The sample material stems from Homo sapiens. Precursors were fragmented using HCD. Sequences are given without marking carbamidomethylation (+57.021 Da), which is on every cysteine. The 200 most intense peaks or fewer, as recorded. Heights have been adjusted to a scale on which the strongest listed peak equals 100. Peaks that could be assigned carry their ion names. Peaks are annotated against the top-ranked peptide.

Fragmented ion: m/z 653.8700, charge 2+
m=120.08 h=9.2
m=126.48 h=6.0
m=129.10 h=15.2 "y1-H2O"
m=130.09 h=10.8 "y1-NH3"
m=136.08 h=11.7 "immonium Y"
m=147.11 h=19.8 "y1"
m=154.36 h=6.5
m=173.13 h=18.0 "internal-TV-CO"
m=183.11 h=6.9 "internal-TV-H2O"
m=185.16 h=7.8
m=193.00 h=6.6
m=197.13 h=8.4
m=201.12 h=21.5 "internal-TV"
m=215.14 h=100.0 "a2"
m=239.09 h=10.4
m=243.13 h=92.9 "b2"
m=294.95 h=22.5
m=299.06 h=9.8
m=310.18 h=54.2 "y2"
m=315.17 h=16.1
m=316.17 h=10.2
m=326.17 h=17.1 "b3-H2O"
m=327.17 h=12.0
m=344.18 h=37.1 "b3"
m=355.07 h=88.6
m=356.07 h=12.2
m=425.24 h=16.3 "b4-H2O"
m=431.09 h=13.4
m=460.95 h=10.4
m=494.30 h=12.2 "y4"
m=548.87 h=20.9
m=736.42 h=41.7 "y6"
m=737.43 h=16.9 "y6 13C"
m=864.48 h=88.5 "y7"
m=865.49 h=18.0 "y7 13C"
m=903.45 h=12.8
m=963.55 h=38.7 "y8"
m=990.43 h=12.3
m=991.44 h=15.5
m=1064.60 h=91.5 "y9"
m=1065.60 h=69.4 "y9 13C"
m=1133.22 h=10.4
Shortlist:
* LETVQELAIYK (confidence 0.90)
Modifications: none
Elemental formula: C60H99N13O19
Calculated mass: 1305.7180 Da
Explained intensity: 71%
Protein match: UDP-glucose:glycoprotein glucosyltransferase 2 (UGGT2, Q9NYU1)
Species: Homo sapiens
Stretches of unproven order: L1-E2, E6-L7, A8-I9